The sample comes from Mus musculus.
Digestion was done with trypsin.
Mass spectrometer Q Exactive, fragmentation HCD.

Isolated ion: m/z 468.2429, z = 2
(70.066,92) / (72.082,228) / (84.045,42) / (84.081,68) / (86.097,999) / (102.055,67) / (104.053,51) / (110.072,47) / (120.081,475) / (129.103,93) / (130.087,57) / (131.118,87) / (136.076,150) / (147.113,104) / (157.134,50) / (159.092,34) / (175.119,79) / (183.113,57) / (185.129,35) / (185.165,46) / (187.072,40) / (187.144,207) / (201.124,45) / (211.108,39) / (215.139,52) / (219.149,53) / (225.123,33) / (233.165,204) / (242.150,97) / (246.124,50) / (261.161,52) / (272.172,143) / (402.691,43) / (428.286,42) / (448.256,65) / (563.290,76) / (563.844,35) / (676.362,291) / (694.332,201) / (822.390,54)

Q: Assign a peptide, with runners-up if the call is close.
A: IQMTWTR
Confidence: near certain, 98%
Competing matches: -

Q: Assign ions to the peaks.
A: 175.119 -> y1, 563.290 -> y4, 694.332 -> y5, 822.390 -> y6, 242.150 -> b2, 402.691 -> y6-H2O^2, 225.123 -> b2-NH3, 84.045 -> imm Q-NH3, 86.097 -> imm L/I, 104.053 -> imm M, 159.092 -> imm W

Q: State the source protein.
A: Solute carrier family 12 member 4 (Slc12a4, Q9JIS8), residues 980 to 986.